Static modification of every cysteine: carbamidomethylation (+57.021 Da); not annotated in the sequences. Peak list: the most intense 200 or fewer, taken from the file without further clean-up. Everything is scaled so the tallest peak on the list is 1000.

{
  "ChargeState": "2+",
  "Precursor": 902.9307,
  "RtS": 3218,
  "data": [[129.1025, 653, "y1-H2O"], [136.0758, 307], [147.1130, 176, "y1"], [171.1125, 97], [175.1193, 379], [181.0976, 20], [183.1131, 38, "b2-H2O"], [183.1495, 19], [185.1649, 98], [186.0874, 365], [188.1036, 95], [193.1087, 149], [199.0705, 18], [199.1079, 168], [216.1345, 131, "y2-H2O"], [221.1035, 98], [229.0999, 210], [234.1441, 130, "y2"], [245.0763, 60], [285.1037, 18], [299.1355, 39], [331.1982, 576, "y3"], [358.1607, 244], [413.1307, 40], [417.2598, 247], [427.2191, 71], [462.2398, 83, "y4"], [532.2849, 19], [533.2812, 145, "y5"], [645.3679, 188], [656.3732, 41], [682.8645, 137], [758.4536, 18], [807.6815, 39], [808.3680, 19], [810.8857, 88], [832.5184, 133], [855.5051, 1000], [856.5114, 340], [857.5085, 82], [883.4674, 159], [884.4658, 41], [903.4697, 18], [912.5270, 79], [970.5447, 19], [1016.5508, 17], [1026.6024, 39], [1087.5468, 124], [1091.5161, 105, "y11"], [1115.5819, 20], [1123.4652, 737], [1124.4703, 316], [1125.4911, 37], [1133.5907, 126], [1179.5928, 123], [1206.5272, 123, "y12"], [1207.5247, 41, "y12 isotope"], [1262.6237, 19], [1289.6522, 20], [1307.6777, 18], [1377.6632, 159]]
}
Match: ISSPTLDSGADEVAMPSK - 90%
Modified residues: none
Error: -5.1 ppm
Matched intensity: 24%
Bonds covered: 7 of 17
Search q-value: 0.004

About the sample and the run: The sample was obtained from Arabidopsis thaliana. Conditions of this sample: strain: Col-0; material: roots; treatment: naphthyl acetic acid; dose: 5 µM; time: 3 days after treatment (17 days growth); medium: 0.3x Murashige and Skoog, 1% sucrose, liquid; extract: anti-GFP co-immunoprecipitation of crosslinked microsomes. The digesting enzyme was trypsin. Mass spectrometer used: Q Exactive.